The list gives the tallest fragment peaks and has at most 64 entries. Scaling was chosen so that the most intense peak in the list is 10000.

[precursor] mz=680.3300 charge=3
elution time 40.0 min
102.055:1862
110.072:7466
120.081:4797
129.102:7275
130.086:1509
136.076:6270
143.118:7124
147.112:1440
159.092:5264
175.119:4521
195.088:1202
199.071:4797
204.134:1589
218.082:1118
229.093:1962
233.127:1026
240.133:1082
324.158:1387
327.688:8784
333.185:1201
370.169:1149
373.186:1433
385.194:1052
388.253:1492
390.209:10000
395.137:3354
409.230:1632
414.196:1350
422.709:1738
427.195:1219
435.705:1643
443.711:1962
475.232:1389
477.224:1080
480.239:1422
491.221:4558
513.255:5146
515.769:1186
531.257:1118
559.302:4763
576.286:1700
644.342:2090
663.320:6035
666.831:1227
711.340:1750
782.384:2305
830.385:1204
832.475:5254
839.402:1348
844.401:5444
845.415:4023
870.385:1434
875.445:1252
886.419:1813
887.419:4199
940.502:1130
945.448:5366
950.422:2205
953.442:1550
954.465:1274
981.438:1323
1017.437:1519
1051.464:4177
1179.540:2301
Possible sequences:
- KDHGDVSNQLYAC[Carbamidomethyl]YAIGK 0.99
Calculated mass: 2037.9578 Da
Bond coverage: 9 of 17
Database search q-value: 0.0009
Protein match: V-type proton ATPase subunit B, kidney isoform (ATP6V1B1, P15313)
Order not fixed by the main ion series: K1-S7, C13-Y14, A15-I16
Peak assignments: 110.072 immonium H; 129.102 y1-H2O; 130.086 y1-NH3; 136.076 immonium Y; 147.112 y1; 204.134 y2; 370.169 b7^2+; 388.253 y4; 395.137 internal YAC[Carbamidomethyl]; 427.195 b8^2+; 491.221 b9^2+; 711.340 y6; 782.384 y7; 945.448 y8; 953.442 a9; 981.438 b9

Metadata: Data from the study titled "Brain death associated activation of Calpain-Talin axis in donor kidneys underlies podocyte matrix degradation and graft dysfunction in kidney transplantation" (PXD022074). Source organism: Homo sapiens. Recorded for this sample: run type: fraction series; material: kidney cortex biopsy, pooled; fraction: gel slice 13. The enzyme used for digestion was trypsin. Mass spectrometer used: Q Exactive HF.